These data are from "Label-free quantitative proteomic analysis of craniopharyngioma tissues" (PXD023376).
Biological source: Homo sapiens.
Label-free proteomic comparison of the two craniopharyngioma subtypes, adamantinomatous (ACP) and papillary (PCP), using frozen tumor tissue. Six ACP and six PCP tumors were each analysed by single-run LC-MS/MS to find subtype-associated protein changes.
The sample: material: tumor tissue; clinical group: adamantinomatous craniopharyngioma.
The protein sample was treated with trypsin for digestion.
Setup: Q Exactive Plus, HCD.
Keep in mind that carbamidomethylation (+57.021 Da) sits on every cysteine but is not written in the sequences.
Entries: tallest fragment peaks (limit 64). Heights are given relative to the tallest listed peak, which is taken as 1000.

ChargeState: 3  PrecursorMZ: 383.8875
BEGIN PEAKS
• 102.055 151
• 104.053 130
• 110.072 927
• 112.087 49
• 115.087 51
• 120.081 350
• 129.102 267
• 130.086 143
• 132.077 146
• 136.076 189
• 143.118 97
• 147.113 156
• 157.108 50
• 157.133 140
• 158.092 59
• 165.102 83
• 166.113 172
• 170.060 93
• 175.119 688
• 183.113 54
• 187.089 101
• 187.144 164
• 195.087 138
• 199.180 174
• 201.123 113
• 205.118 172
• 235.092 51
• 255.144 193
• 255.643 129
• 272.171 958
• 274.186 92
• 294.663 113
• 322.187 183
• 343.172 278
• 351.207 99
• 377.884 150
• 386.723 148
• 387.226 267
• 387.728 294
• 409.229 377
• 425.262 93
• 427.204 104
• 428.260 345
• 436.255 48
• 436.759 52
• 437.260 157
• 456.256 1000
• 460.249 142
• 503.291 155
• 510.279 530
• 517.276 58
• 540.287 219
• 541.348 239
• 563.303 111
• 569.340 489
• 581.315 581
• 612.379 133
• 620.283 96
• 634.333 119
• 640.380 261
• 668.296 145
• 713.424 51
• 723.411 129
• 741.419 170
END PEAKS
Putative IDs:
1) REGLLATHPR (prob. 99%)
Mass error: -0.7 ppm; Explained intensity: 60%; Protein match: Microtubule-associated protein 1S (MAP1S, Q66K74); Protein positions: 484-493; Species: Homo sapiens; Neutral mass: 1148.641 Da
Explained peaks:
* 102.055 = imm. E
* 110.072 = imm. H
* 112.087 = imm. R-NH3
* 157.108 = y1-H2O
* 158.092 = y1-NH3
* 175.119 = y1
* 205.118 = y3++
* 255.144 = y2-NH3
* 255.643 = y4++
* 272.171 = y2
* 343.172 = b3
* 377.884 = p-H2O+++
* 409.229 = y3
* 428.260 = a4
* 456.256 = b4
* 510.279 = y4
* 541.348 = a5
* 563.303 = y5-H2O
* 569.340 = b5
* 581.315 = y5
* 612.379 = a6
* 640.380 = b6
* 713.424 = a7
* 723.411 = b7-H2O
* 741.419 = b7